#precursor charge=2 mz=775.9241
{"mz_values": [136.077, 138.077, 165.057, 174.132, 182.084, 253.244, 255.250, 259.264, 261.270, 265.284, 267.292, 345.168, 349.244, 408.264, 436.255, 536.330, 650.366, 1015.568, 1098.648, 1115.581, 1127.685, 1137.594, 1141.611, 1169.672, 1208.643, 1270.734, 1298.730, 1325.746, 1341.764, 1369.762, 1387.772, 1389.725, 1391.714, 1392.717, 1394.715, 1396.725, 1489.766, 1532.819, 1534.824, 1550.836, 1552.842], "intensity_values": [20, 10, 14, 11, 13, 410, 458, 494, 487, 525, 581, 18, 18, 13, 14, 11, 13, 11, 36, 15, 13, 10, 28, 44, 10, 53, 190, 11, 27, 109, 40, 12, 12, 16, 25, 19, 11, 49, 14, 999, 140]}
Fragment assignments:
ion	m/z
y1	182.084
y7	1115.581
b1	436.255
b4	1098.648
b5	1169.672
b6	1298.730
b7	1369.762
a1	408.264
a6	1270.734
a7	1341.764
parent	1550.836
Y immonium	136.077
Proposed sequence: [+304.2071]-MK[+304.2071]ETAEAY
Confidence: 0.75
Also possible: none
Neutral mass: 1549.834 Da

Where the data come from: The origin of the sample is Cricetulus griseus. Conditions of this sample: run type: fraction series; strain: CHO-K1 GS; material: cells; extract: tryptic peptides, high pH reversed-phase fraction; fraction: fraction 2. The digest was prepared with trypsin. What were the spectra measured on? timsTOF Pro.